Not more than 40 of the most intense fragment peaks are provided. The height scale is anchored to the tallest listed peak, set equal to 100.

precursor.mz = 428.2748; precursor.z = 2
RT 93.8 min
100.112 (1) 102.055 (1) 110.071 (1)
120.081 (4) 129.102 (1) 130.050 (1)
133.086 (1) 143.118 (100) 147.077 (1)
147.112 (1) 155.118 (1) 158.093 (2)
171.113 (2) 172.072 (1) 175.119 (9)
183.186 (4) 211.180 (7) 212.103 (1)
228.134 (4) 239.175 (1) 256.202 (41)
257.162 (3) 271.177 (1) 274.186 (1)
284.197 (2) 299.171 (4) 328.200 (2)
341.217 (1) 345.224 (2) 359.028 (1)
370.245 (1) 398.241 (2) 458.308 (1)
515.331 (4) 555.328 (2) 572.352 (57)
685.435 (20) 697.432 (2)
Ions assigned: 143.118 -> a1 | 572.352 -> y6 | 256.202 -> a2 | 685.435 -> y7 | 175.119 -> y1 | 299.171 -> int GGLA | 515.331 -> y5 | 228.134 -> int LGG | 257.162 -> y2-NH3 | 345.224 -> y3 | 284.197 -> b2 | 158.093 -> y1-NH3 | 171.113 -> b1 | 555.328 -> y6-NH3 | 328.200 -> y3-NH3 | 398.241 -> b4 | 274.186 -> y2 | 458.308 -> y4 | 370.245 -> a4 | 341.217 -> b3
Call: (cam)-LLGGLAVR (confidence 0.90)
Mods: carbamidomethylation on the N-terminus
Monoisotopic mass: 854.5338 Da
Share of listed intensity explained: 89%
Backbone bonds with an ion: 7 of 7
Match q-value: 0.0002
Protein match: Small ribosomal subunit protein uS3 (RPS3, P23396)
Taxon: Homo sapiens
Neutral mass: 854.535 Da
Order not shown by the fragments: none

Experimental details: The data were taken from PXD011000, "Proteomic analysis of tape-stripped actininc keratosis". The sample was prepared from Homo sapiens. Tape-stripped stratum corneum; RapiGest extraction with sonication and heating, TCEP reduction, iodoacetamide alkylation, trypsin digestion, Oasis HLB desalting; label-free LC-MS/MS on Q Exactive. Conditions of this sample: material: skin stratum corneum (tape strip); clinical group: actinic keratosis lesion. Proteins were digested with trypsin. Instrument: Q Exactive (fragmentation by HCD).